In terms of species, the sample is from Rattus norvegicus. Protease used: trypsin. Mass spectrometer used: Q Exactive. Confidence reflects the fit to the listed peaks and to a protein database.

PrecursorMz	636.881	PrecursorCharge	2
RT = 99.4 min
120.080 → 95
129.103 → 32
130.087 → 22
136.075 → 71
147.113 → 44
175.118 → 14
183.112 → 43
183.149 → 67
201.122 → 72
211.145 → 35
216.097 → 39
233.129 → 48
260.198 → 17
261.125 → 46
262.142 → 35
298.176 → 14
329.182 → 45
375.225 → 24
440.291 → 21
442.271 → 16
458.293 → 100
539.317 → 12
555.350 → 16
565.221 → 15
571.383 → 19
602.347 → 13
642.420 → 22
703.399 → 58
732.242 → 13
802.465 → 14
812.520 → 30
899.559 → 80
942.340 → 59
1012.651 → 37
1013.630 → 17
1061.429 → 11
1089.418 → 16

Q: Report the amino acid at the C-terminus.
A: That is lysine (K).

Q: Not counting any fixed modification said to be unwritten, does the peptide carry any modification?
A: No, there is none to report.

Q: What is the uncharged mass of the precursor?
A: Computed: 1271.747 Da. Method: (m/z − 1.00728) × 2.

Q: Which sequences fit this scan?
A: YPLSGLALPTLK, 0.99

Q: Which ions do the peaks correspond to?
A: 147.113 is y1; 260.198 is y2; 458.293 is y4; 571.383 is y5; 642.420 is y6; 812.520 is y8; 899.559 is y9; 1012.651 is y10; 555.350 is y11^2; 261.125 is b2; 129.103 is y1-H2O; 130.087 is y1-NH3; 440.291 is y4-H2O; 233.129 is a2; 183.112 is internal LS-H2O; 183.149 is internal PL-CO; 201.122 is internal LS; 211.145 is internal PL; 298.176 is internal PLS; 329.182 is internal SGLA; 539.317 is internal PLSGLA; 136.075 is immonium Y